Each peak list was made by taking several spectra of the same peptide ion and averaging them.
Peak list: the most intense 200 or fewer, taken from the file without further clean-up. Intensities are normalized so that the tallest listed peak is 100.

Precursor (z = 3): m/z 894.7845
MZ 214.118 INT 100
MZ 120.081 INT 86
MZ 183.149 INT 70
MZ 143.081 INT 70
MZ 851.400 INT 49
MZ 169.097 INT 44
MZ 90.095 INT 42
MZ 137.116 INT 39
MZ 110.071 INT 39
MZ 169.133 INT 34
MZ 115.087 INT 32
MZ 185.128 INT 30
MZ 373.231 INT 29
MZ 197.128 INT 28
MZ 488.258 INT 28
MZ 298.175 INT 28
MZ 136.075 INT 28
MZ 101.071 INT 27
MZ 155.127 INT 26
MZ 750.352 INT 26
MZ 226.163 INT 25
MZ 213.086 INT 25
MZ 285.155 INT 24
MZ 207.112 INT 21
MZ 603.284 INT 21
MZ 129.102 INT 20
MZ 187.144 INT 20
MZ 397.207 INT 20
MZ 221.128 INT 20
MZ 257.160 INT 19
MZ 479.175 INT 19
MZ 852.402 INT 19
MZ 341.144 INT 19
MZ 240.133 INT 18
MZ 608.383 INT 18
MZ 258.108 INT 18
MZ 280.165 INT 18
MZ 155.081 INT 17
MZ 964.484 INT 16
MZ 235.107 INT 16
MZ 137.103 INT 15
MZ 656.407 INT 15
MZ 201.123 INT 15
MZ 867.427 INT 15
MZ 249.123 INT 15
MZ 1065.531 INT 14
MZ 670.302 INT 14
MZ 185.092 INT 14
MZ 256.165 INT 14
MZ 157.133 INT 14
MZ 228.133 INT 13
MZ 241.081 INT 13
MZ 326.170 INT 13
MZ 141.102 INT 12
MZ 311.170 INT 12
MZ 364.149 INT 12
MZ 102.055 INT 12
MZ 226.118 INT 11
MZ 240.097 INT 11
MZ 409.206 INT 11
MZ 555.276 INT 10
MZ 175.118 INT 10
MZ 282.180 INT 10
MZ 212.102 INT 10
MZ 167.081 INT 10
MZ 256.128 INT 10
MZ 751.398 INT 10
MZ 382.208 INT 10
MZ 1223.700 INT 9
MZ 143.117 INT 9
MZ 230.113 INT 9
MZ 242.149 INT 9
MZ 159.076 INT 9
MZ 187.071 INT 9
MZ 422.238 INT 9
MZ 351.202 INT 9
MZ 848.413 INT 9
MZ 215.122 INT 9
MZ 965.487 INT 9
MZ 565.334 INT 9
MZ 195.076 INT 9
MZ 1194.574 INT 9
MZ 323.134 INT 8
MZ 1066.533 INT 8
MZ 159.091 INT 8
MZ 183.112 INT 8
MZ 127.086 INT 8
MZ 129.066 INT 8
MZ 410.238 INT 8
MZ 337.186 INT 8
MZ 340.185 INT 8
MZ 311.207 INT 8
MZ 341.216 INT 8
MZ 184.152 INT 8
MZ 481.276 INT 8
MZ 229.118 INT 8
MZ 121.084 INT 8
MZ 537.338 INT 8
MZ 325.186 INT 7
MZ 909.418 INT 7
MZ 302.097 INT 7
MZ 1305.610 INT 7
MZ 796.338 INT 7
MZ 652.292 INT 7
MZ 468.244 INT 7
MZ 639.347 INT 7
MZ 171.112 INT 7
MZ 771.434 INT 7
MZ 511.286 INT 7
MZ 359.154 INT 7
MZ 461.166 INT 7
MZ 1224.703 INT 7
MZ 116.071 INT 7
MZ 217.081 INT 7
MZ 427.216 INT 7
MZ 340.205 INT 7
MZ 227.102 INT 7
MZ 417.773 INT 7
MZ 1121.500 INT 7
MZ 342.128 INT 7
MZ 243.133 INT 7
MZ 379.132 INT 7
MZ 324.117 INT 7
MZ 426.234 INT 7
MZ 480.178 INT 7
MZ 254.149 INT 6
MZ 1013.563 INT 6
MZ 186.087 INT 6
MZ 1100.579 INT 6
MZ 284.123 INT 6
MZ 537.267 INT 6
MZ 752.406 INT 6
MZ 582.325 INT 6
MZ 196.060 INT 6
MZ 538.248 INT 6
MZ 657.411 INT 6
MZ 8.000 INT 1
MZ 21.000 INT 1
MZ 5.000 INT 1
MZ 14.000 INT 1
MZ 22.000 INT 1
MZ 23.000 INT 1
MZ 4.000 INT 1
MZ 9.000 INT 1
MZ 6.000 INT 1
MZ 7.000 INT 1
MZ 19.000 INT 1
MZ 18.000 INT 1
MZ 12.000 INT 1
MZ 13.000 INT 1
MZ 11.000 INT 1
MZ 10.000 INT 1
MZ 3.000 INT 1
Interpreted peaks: 101.07 imm. Q, 102.06 imm. E, 115.09 a(2)+, 120.08 imm. F, 121.08 imm. F isotope, 137.12 y(1)-H2O+, 143.08 b(2)+, 155.13 y(1)+, 214.12 b(3)+, 215.12 b(3)+ isotope, 226.16 y(2)+, 240.13 int AAP, 256.13 int TGP, 257.16 a(4)+, 280.17 int PVT-H2O, 282.18 int PLA, 285.16 b(4)+, 298.18 int PVT, 302.10 int ADD, 311.17 int AAAP, 326.17 int DPI, 341.14 int QET-H2O, 359.15 int QET, 364.15 int TFD, 373.23 y(3)+, 382.21 b(5)+, 397.21 int PLAD, 468.24 int PIQE, 479.18 int TFDD, 480.18 int TFDD isotope, 481.28 b(6)+, 488.26 y(4)+, 565.33 int PVTGPL, 582.33 b(7)+, 603.28 y(5)+, 639.35 b(8)+, 750.35 y(6)+, 851.40 y(7)+, 852.40 y(7)+ isotope, 964.48 y(8)+, 965.49 y(8)+ isotope, 1065.53 y(9)+, 1066.53 y(9)+ isotope, 1194.57 y(10)+, 1305.61 y(11)-NH3+
Candidates, best first:
1) AAAAPVTGPLADDPIQETITFDDFAK(+8.01) | 99%
Theoretical neutral mass: 2681.3316 Da | Protein: Methionine--tRNA ligase (metG, P00959) | Location: 553-578

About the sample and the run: Sample species: Escherichia coli. Fragmentation = HCD.